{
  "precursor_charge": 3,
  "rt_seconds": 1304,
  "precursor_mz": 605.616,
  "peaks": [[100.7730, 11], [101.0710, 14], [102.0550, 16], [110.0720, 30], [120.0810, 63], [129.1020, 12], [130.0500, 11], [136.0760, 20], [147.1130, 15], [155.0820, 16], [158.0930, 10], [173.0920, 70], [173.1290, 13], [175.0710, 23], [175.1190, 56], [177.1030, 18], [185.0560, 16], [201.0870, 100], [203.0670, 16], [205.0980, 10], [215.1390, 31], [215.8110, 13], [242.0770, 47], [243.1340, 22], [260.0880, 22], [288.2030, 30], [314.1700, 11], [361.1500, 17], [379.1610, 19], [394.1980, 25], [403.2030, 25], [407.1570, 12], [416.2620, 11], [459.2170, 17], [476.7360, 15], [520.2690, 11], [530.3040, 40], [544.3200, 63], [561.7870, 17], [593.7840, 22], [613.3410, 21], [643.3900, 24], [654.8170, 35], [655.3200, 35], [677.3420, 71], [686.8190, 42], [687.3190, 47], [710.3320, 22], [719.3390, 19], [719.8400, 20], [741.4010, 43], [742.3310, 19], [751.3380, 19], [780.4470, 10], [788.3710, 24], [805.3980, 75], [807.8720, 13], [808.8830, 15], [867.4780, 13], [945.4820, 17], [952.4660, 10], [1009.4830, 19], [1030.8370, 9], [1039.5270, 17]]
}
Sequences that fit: {"AELEGEM(ox)GDSHVGLQAR": "almost certain"}
Modifications: oxidation on M7; Elemental formula: C73H119N23O29S; Bond coverage: 10 of 16
Peak labels:
imm. Q 101.0710
imm. E 102.0550
imm. H 110.0720
y1-NH3 158.0930
a2 173.0920
y1 175.1190
b2 201.0870
int GDS-H2O 242.0770
int GDS 260.0880
b3 314.1700
y10(2+) 520.2690
y5 544.3200
y11-CH4SO(2+) 561.7870
y11(2+) 593.7840
y6 643.3900
y13-CH4SO(2+) 654.8170
y13-CH4SO(2+) 13C 655.3200
y13(2+) 686.8190
y13(2+) 13C 687.3190
y14-CH4SO(2+) 719.3390
y14-CH4SO(2+) 13C 719.8400
y14-H2O(2+) 742.3310
y14(2+) 751.3380
y7 780.4470
y8 867.4780
y10 1039.5270

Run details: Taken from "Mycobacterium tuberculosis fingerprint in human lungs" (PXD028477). The study covers Homo sapiens and Mycobacterium tuberculosis H37Rv. The digestion used trypsin. The instrument was Q Exactive HF-X.